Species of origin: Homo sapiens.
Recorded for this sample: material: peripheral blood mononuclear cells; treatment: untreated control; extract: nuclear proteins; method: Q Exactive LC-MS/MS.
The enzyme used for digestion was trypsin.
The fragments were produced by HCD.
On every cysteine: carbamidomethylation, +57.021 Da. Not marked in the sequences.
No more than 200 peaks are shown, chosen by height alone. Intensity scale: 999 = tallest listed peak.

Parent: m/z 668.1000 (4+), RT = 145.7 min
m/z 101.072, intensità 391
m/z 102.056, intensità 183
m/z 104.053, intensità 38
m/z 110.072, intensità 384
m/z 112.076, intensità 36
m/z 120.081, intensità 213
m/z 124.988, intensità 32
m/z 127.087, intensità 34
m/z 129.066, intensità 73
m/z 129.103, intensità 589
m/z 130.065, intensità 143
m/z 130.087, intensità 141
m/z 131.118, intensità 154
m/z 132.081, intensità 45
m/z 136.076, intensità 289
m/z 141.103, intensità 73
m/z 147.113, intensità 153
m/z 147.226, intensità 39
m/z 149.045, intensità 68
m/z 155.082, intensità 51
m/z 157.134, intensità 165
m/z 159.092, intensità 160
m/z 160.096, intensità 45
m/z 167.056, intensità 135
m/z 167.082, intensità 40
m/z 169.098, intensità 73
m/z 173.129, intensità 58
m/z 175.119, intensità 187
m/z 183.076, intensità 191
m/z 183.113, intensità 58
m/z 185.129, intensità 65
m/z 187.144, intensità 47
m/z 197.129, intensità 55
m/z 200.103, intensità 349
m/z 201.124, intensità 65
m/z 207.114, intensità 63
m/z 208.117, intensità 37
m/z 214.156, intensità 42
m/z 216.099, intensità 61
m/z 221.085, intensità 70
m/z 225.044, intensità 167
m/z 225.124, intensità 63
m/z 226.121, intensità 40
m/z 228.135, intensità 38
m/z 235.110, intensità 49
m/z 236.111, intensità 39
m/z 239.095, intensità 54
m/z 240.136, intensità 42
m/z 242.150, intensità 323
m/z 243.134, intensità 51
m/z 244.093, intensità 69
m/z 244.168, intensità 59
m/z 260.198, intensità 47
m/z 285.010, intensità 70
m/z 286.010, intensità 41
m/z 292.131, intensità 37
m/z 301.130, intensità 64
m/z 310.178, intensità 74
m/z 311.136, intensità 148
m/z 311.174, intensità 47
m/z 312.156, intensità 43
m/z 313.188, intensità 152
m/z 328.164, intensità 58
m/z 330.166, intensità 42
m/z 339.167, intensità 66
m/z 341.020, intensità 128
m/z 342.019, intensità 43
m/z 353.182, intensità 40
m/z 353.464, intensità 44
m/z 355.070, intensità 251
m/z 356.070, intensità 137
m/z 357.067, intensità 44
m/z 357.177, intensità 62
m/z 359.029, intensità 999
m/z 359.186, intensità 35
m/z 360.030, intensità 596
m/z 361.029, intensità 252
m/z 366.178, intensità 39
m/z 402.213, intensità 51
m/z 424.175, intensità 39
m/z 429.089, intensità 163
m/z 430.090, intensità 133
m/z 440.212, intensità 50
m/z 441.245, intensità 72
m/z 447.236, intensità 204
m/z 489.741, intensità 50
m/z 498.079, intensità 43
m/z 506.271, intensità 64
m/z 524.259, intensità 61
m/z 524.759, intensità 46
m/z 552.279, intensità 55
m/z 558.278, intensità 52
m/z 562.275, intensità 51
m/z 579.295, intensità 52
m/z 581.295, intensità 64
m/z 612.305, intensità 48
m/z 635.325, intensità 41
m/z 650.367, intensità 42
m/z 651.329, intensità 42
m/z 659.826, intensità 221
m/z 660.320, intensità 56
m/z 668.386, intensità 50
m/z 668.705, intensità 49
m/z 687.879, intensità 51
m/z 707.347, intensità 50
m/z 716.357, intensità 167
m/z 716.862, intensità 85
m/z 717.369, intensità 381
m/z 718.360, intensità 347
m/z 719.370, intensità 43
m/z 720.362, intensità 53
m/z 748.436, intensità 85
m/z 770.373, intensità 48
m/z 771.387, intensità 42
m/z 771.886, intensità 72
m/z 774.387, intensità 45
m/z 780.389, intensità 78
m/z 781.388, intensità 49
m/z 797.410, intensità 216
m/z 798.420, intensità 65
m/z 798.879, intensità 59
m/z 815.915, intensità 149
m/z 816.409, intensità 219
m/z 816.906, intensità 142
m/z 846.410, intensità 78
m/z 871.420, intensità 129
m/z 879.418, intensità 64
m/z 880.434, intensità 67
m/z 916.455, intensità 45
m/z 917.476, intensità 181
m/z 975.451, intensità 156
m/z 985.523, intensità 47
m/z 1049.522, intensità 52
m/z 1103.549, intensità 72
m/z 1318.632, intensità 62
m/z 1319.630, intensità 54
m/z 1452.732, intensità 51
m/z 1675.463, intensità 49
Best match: LQAQLNELQAQLSQKEQAAEHYK isolated at M+1
Certainty: probable, 85%
Close rivals: none found
Modified residues: none
Intensity explained: 36%
Backbone bonds with an ion: 15 of 22
Protein: Nuclear mitotic apparatus protein 1 (NUMA1, Q14980)
Organism: Homo sapiens
Residues the ladder does not order: L1-Q2, L5-E7, L8-Q9, S13-Q14, A18-E20
Fragment ions:
101.072  immonium Q
102.056  immonium E
110.072  immonium H
129.103  y1-H2O
130.087  y1-NH3
136.076  immonium Y
147.113  y1
214.156  a2
225.124  b2-NH3
242.150  b2
310.178  y2
313.188  b3
328.164  int. QAQ
339.167  int. LNE-H2O
357.177  int. LNE
440.212  y11+++
441.245  b4
447.236  y3
552.279  y9++
650.367  b6-H2O
659.826  y11++
716.357  y12++
716.862  y12++ isotope
718.360  y6
771.387  y13-H2O++
771.886  y13-NH3++
780.389  y13++
797.410  b7
798.420  b7 isotope
815.915  y14++
846.410  y7
871.420  y15-NH3++
975.451  y8
1049.522  y18-NH3++
1103.549  y9
1318.632  y11
1319.630  y11 isotope